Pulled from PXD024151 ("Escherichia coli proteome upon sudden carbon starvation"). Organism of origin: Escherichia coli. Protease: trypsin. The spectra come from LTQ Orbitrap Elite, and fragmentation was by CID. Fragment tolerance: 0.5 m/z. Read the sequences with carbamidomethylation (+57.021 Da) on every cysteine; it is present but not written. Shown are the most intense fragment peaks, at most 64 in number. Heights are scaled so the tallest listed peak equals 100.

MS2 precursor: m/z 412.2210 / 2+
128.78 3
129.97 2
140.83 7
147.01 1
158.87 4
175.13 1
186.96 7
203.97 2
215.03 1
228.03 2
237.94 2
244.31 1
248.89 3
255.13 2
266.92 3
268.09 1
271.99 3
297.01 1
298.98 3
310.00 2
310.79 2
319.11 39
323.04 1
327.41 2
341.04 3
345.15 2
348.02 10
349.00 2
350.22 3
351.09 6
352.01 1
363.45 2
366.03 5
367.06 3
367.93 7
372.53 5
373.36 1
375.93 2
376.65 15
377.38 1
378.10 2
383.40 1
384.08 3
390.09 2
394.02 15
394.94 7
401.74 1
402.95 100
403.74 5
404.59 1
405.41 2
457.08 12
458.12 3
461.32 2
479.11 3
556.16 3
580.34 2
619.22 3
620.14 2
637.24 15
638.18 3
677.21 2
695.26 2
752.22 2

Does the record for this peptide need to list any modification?
No, none.

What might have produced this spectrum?
ADGTKFGK
ID confidence: 99%

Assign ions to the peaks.
a2 at 158.87, y2 at 203.97, y6^2+ at 319.11, y3 at 351.09, y3 isotope at 352.01, y7^2+ at 376.65, p-18^2+ at 402.95, y4 at 479.11, y5 at 580.34, y6-18 at 619.22, y6 at 637.24, y6 isotope at 638.18, y7 at 752.22